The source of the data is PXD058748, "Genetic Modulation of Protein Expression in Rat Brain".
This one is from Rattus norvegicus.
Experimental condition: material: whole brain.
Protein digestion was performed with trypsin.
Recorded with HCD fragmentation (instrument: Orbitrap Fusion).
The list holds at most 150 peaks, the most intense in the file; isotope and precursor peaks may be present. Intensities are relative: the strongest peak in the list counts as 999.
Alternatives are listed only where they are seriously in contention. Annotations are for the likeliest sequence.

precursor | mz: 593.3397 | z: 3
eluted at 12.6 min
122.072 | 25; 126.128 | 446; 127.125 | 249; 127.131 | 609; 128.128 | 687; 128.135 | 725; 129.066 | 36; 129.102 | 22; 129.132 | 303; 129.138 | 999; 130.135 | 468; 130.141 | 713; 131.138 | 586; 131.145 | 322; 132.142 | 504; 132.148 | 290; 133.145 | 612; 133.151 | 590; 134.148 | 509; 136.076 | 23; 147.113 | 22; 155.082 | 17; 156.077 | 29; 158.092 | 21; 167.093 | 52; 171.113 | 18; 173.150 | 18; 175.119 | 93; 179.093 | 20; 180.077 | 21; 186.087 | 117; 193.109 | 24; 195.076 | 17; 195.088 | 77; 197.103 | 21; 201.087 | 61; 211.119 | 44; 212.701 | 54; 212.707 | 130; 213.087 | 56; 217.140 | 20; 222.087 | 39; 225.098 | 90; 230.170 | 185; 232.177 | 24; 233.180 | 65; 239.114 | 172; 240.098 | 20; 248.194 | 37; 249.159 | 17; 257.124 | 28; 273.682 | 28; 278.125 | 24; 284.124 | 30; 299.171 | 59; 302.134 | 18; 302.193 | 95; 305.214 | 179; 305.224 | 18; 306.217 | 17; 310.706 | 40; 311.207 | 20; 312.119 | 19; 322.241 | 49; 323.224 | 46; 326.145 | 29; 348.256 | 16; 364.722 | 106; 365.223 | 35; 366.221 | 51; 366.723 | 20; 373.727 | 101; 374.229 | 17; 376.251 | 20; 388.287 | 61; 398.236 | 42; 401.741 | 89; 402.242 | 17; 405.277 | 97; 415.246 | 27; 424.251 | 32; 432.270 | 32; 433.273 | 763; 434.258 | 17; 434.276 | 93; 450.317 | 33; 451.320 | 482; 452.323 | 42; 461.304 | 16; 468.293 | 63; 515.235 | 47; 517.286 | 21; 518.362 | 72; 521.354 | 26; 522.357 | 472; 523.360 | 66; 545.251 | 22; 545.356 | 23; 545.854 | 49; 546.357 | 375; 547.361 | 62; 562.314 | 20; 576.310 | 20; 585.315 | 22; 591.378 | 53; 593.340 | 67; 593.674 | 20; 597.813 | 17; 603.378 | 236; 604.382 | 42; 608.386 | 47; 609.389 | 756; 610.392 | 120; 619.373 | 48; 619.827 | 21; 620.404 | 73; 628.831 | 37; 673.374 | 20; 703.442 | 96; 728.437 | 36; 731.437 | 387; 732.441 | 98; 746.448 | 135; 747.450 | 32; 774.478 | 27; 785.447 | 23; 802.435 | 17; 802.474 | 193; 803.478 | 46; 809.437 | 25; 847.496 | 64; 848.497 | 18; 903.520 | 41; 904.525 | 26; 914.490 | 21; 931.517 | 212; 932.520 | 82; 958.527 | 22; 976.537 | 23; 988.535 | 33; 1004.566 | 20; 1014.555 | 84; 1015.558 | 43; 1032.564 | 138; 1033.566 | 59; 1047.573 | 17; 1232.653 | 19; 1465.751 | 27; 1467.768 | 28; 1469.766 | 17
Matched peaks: 126.13 [reporter ion], 127.13 [reporter ion], 127.13 [reporter ion], 128.13 [reporter ion], 128.14 [reporter ion], 129.13 [reporter ion], 129.14 [reporter ion], 130.14 [reporter ion], 130.14 [reporter ion], 131.14 [reporter ion], 131.15 [reporter ion], 132.14 [reporter ion], 132.15 [reporter ion], 133.15 [reporter ion], 133.15 [reporter ion], 134.15 [reporter ion], 158.09 [int(GQ-CO)], 171.11 [int(IG)], 186.09 [int(GQ)], 197.10 [int(HS-CO)], 201.09 [int(AE)], 211.12 [int(TH-CO)], 225.10 [int(HS)], 239.11 [int(TH)], 257.12 [int(GQA)], 284.12 [int(AET-H2O)], 299.17 [int(IGQ)], 302.13 [int(AET)], 305.21 [cleaved tag], 306.22 [cleaved tag 13C], 326.15 [int(THS)], 364.72 [y4-H2O²⁺], 365.22 [y4-H2O²⁺ 13C], 373.73 [y4²⁺], 374.23 [y4²⁺ 13C], 405.28 [a1], 415.25 [y5-H2O²⁺], 424.25 [y5²⁺], 433.27 [b1], 434.28 [b1 13C], 451.32 [y1], 452.32 [y1 13C], 518.36 [a2], 522.36 [y2], 523.36 [y2 13C], 546.36 [b2], 547.36 [b2 13C], 576.31 [b8-H2O²⁺], 585.32 [b8²⁺], 591.38 [y3-H2O], 593.34 [prec³⁺], 593.67 [prec³⁺ 13C], 603.38 [b3], 604.38 [b3 13C], 609.39 [y3], 610.39 [y3 13C], 619.83 [b9-H2O²⁺], 628.83 [b9²⁺], 673.37 [y10²⁺], 703.44 [a4], 728.44 [y4-H2O], 731.44 [b4], 732.44 [b4 13C], 746.45 [y4], 747.45 [y4 13C], 774.48 [a5], 785.45 [b5-NH3], 802.47 [b5], 803.48 [b5 13C], 847.50 [y5], 848.50 [y5 13C], 903.52 [a6], 904.53 [a6 13C], 914.49 [b6-NH3], 931.52 [b6], 932.52 [b6 13C], 958.53 [y6-H2O], 976.54 [y6], 1004.57 [a7], 1014.56 [b7-H2O], 1015.56 [b7-H2O 13C], 1032.56 [b7], 1033.57 [b7 13C], 1047.57 [y7], 1232.65 [y9]
What it could be:
- [+304.2071]-QIGQAETHSAK[+304.2071] [near certain, 99%]
PTMs: a TMTpro tag on the N-terminus and a TMTpro tag on K11
Chemical formula: C64[13C]14H130N18[15N]4O24
Error: -0.4 ppm
Bond coverage: 10 of 10
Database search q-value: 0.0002